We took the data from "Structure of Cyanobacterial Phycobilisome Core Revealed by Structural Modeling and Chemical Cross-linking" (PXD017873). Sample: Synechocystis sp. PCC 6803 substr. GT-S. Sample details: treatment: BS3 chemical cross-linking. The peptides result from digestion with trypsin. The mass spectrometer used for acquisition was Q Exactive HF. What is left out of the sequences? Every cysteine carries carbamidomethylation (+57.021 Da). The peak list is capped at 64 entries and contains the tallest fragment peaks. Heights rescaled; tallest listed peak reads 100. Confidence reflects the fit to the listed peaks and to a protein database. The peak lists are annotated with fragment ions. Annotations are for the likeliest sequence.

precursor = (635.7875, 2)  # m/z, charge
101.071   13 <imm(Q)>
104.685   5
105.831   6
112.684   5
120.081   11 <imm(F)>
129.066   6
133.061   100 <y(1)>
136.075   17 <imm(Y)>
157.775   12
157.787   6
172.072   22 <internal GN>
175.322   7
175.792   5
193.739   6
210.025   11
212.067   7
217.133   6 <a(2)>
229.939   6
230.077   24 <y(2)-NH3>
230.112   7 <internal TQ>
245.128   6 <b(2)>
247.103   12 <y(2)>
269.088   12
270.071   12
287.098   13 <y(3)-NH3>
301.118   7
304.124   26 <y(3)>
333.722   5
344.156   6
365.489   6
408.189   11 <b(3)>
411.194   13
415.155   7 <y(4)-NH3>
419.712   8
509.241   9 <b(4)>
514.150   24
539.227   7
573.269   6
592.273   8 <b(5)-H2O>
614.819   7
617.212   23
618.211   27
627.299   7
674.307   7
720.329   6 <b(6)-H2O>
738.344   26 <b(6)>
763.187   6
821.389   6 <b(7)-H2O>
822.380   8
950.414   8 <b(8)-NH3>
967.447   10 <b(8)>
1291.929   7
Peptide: FPYTTQTQGNN
Confidence: 0.99
Close rivals: none close
PTMs: none | Theoretical neutral mass: 1269.5626 Da | Mass error: -1.7 ppm | Intensity explained: 55% | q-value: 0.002 | Precursor neutral mass: 1269.560 Da | Peptide ends: one end was not made by the enzyme | Residues whose order the peaks leave open: F1-P2, T5-Q6, T7-Q8